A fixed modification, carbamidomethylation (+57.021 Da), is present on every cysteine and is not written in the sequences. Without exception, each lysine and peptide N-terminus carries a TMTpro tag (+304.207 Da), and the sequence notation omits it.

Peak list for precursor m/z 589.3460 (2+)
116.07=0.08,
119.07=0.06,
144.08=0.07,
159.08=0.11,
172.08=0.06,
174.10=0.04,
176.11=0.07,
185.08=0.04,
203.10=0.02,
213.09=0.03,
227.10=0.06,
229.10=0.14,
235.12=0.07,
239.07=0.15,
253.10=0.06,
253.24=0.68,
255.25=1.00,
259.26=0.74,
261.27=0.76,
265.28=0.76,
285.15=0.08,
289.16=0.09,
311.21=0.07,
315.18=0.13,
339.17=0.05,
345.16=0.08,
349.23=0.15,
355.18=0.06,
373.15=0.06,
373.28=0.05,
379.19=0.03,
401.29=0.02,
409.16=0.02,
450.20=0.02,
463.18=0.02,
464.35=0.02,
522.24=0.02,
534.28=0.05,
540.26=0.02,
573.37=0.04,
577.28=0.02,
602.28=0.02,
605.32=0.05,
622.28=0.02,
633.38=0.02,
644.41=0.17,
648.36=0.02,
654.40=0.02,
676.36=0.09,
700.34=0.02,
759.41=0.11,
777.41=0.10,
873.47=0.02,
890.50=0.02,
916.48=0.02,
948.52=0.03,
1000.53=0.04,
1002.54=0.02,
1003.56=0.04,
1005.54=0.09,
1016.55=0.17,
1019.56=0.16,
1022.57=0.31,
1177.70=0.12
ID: NDAATILR, probability 70%
Fragment ions:
401.29	y3
534.28	b2
573.37	y5
605.32	b3
644.41	y6
648.36	a4
676.36	b4
777.41	b5
873.47	b6-NH3
890.50	b6
1003.56	b7

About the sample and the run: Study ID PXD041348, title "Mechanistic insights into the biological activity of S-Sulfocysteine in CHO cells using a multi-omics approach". Sampled organism(s): Cricetulus griseus. Proteins were proteolysed with trypsin. MS instrument: timsTOF Pro.